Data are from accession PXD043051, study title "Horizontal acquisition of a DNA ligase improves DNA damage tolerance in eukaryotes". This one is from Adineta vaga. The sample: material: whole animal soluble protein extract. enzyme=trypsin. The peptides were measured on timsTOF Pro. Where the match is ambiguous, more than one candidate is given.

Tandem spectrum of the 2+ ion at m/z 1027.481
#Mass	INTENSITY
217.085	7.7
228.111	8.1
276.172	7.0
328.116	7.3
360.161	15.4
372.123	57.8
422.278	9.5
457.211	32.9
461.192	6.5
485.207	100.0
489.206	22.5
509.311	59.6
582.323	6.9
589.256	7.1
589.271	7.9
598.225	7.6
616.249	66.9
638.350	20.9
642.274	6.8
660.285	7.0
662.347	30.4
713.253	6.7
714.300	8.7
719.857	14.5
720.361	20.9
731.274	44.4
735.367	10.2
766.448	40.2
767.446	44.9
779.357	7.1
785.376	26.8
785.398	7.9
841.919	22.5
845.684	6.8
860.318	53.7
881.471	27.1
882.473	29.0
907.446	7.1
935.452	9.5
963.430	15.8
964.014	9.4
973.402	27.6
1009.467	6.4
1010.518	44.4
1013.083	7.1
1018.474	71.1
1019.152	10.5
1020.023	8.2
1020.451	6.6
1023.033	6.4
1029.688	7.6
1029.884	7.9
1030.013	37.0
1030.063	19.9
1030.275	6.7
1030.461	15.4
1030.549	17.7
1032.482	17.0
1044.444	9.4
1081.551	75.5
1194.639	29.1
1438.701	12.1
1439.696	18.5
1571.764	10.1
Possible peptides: {"C(pyrocam)VELMDEIAEDKESFKK": 0.70, "other": 0.30}
Observed mass: 2052.947 Da
Fragment ions: 422.28 is y3 | 509.31 is y4 | 638.35 is y5 | 766.45 is y6 | 881.47 is y7 | 1010.52 is y8 | 1081.55 is y9 | 1194.64 is y10 | 662.35 is y11(2+) | 1438.70 is y12 | 719.86 is y12(2+) | 785.38 is y13(2+) | 841.92 is y14(2+) | 372.12 is b3 | 485.21 is b4 | 616.25 is b5 | 731.27 is b6 | 860.32 is b7 | 973.40 is b8 | 1044.44 is b9 | 457.21 is a4 | 1018.47 is precursor-H2O(2+) | 276.17 is internal FK | 360.16 is internal LMD | 489.21 is internal ELMD | 720.36 is y12(2+) iso1 | 882.47 is y7 iso1 | 1439.70 is y12 iso1